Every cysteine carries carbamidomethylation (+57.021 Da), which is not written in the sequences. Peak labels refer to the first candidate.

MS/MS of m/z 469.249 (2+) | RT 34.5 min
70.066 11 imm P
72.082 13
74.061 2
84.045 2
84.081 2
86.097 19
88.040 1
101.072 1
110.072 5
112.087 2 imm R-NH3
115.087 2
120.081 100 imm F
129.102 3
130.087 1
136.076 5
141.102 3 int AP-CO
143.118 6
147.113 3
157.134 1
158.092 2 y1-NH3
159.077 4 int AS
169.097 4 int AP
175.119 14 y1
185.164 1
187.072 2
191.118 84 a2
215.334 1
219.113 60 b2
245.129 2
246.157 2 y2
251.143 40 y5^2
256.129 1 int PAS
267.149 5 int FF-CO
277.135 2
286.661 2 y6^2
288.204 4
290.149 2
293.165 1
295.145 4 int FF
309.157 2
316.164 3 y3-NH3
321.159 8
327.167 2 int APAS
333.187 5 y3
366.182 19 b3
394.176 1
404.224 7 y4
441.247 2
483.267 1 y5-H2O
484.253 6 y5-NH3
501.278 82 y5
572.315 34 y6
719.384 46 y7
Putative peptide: AFFAPASAR 0.99
Elemental formula: C44H64N12O11
Calculated monoisotopic mass: 936.4818 Da
Share of listed intensity explained: 85%
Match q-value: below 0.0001
Species: Frankia alni
Neutral mass: 936.483 Da
Order not shown by the fragments: A1-F2

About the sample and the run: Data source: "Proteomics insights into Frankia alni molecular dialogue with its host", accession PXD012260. Taxonomy: Frankia alni ACN14a. Experimental condition: strain: ACN14a. The proteins were cleaved with trypsin. Recorded on Q Exactive.